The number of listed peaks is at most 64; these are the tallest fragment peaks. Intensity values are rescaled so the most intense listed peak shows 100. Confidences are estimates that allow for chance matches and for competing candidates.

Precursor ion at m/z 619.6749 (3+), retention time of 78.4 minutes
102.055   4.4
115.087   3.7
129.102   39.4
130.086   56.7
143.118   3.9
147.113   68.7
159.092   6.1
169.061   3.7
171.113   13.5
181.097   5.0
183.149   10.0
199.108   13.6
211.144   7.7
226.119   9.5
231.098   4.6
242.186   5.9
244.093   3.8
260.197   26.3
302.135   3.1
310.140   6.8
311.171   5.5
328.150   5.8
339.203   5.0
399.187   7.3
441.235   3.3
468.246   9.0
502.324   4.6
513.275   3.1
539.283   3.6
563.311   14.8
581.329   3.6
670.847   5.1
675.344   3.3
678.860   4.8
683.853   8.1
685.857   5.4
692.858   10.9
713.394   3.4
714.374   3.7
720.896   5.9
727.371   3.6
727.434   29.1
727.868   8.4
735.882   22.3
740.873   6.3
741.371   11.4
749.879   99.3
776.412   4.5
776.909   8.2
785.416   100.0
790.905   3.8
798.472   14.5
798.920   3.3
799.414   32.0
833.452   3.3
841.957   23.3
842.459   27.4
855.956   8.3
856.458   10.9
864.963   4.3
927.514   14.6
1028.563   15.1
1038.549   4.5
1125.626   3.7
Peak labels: y1 (147.113); y2 (260.197); b3 (244.093); b5 (513.275); b7 (713.394); b13^2+ (692.858); b14^2+ (749.879); b15^2+ (799.414); b16^2+ (855.956); y1-H2O (129.102); y1-NH3 (130.086); y2-H2O (242.186); y8-NH3 (785.416); b2-H2O (169.061); b8-H2O^2+ (441.235); b9-NH3 (1038.549); b13-H2O^2+ (683.853); b14-H2O^2+ (740.873); b14-NH3^2+ (741.371); b15-NH3^2+ (790.905); a1 (102.055); int GI-CO (143.118); int GI (171.113); imm W (159.092); b16^2+ iso1 (856.458)
Best match: EGGIRSLWRGNGTNVIK
How sure: good, 90%
Mods: none; Error: +0.6 ppm; Share of listed intensity explained: 61%; Cleavages seen: 7 of 16; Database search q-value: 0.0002; Source protein: Mitochondrial adenyl nucleotide antiporter SLC25A24 (Slc25a24, Q8BMD8); Organism: Mus musculus; Measured neutral mass: 1856.003 Da; Residues the ladder does not order: E1-G3, I4-R5, S6-L7, W8-T13

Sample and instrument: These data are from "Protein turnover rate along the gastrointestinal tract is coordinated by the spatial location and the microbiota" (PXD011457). Taxon: Mus musculus. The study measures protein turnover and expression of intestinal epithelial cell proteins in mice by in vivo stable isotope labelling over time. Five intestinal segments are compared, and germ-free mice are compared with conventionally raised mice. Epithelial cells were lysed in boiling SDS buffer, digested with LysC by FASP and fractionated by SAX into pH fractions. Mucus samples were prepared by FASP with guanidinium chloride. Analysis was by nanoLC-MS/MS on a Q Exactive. Precursor fragmentation: HCD.